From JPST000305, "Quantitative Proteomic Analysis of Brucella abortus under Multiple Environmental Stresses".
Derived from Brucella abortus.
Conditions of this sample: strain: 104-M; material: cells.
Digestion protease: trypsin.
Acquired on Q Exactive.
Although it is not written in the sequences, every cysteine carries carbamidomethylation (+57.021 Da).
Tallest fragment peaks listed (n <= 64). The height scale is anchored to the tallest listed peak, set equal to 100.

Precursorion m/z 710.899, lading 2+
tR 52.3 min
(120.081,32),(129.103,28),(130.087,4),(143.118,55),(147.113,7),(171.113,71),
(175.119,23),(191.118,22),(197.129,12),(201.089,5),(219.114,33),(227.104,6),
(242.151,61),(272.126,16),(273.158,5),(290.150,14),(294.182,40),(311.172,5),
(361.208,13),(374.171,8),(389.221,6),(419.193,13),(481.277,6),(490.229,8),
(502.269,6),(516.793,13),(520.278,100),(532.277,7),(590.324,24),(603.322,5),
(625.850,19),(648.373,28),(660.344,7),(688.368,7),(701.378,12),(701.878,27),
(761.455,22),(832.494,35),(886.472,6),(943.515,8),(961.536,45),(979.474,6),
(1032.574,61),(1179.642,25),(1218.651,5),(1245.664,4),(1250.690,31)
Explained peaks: 147.113 -> y1 +K, 294.182 -> y2 +F, 520.278 -> y4 +PE, 648.373 -> y5 +K, 761.455 -> y6 +L, 832.494 -> y7 +A, 961.536 -> y8 +E, 481.277 -> y8^2, 1032.574 -> y9 +A, 516.793 -> y9^2, 1179.642 -> y10 +F, 590.324 -> y10^2, 1250.690 -> y11 +A, 625.850 -> y11^2, 171.113 -> b2 +AV, 242.151 -> b3 +A, 389.221 -> b4 +F, 129.103 -> y1-H2O, 130.087 -> y1-NH3, 502.269 -> y4-H2O, 143.118 -> a2, 191.118 -> internal-AF-CO, 201.089 -> internal-AE, 219.114 -> internal-AF, 227.104 -> internal-PE, 272.126 -> internal-AEA, 290.150 -> internal-AFA, 374.171 -> internal-PEF, 419.193 -> internal-AFAE, 120.081 -> imm(F)
Proposed sequence: AVAFAEALKPEFK (0.99)
Elemental formula: C68H105N15O18 | Species: Brucella abortus | Neutral mass: 1419.783 Da | Order taken from the database: A1-V2, P10-E11